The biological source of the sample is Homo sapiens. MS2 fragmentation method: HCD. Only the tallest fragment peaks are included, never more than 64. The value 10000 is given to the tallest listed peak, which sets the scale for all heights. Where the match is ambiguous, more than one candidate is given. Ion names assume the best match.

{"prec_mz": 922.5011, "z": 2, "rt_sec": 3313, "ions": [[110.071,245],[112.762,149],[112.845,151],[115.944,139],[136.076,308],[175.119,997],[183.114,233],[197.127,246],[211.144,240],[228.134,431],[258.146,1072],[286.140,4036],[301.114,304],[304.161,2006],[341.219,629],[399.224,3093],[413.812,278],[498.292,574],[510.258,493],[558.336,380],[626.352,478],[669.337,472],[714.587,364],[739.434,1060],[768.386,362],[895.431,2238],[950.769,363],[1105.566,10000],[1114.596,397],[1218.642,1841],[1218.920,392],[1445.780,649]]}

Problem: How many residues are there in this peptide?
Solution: 16 amino acid residues.

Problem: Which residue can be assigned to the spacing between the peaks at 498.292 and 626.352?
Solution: The residue matching the gap of 128.060 is glutamine (Q), residue mass 128.059.

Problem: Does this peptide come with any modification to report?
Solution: None to report.

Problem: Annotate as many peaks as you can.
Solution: {"110.07": "immonium H", "175.12": "y1", "211.14": "internal-LP", "228.13": "internal-VQ", "258.15": "a3", "286.14": "b3", "304.16": "y2", "341.22": "internal-LVQ", "399.22": "b4", "498.29": "b5", "626.35": "b6", "669.34": "y5", "739.43": "b7", "895.43": "y7", "1105.57": "y9", "1218.64": "y10", "1445.78": "y12"}

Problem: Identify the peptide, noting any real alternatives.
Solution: DGLLVQLPLPEHIDER
Probability correct: 99%
Alternative assignments: n/a